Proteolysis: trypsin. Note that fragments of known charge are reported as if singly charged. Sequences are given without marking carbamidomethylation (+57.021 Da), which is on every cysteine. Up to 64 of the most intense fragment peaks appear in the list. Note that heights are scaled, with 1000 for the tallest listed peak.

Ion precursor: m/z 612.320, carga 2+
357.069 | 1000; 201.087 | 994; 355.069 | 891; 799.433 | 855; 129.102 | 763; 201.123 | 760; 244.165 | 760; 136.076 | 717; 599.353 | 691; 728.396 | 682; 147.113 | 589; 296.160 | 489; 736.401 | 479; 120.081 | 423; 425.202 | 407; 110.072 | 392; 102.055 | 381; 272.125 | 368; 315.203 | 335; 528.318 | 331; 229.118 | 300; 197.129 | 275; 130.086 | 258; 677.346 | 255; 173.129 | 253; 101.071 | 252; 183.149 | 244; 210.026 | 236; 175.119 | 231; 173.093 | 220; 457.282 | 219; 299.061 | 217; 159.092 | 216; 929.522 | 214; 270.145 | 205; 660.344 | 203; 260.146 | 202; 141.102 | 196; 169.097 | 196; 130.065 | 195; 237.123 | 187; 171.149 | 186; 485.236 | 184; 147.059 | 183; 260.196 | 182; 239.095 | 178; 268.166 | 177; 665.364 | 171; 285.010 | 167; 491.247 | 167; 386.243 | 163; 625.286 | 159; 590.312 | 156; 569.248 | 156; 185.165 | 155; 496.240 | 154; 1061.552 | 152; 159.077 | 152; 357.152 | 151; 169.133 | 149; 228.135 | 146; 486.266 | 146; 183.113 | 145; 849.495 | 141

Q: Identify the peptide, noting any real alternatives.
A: (pyro)-QLAEAEAAAAAPK
Probability: 0.90

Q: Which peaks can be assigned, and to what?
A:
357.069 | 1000 unknown; 201.087 | 994 unknown; 355.069 | 891 unknown; 799.433 | 855 y9; 129.102 | 763 y1-H2O; 201.123 | 760 unknown; 244.165 | 760 y2; 136.076 | 717 unknown; 599.353 | 691 y7; 728.396 | 682 y8; 147.113 | 589 y1; 296.160 | 489 b3; 736.401 | 479 unknown; 120.081 | 423 unknown; 425.202 | 407 b4; 110.072 | 392 unknown; 102.055 | 381 imm E; 272.125 | 368 int AEA; 315.203 | 335 y3; 528.318 | 331 y6; 229.118 | 300 unknown; 197.129 | 275 a2; 130.086 | 258 y1-NH3; 677.346 | 255 unknown; 173.129 | 253 unknown; 101.071 | 252 imm Q; 183.149 | 244 unknown; 210.026 | 236 unknown; 175.119 | 231 unknown; 173.093 | 220 unknown; 457.282 | 219 y5; 299.061 | 217 unknown; 159.092 | 216 unknown; 929.522 | 214 unknown; 270.145 | 205 unknown; 660.344 | 203 unknown; 260.146 | 202 unknown; 141.102 | 196 unknown; 169.097 | 196 unknown; 130.065 | 195 unknown; 237.123 | 187 unknown; 171.149 | 186 unknown; 485.236 | 184 unknown; 147.059 | 183 unknown; 260.196 | 182 unknown; 239.095 | 178 unknown; 268.166 | 177 a3; 665.364 | 171 unknown; 285.010 | 167 unknown; 491.247 | 167 y11-H2O 2+; 386.243 | 163 y4; 625.286 | 159 b6; 590.312 | 156 unknown; 569.248 | 156 unknown; 185.165 | 155 unknown; 496.240 | 154 b5; 1061.552 | 152 unknown; 159.077 | 152 unknown; 357.152 | 151 unknown; 169.133 | 149 unknown; 228.135 | 146 unknown; 486.266 | 146 unknown; 183.113 | 145 unknown; 849.495 | 141 unknown

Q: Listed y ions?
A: y1, y2, y3, y4, y5, y6, y7, y8 and y9.

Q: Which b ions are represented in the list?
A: b3, b4, b5 and b6.

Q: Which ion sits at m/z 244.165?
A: m/z 244.165 corresponds to y2, i.e. the last 2 residues (PK), charge 1+.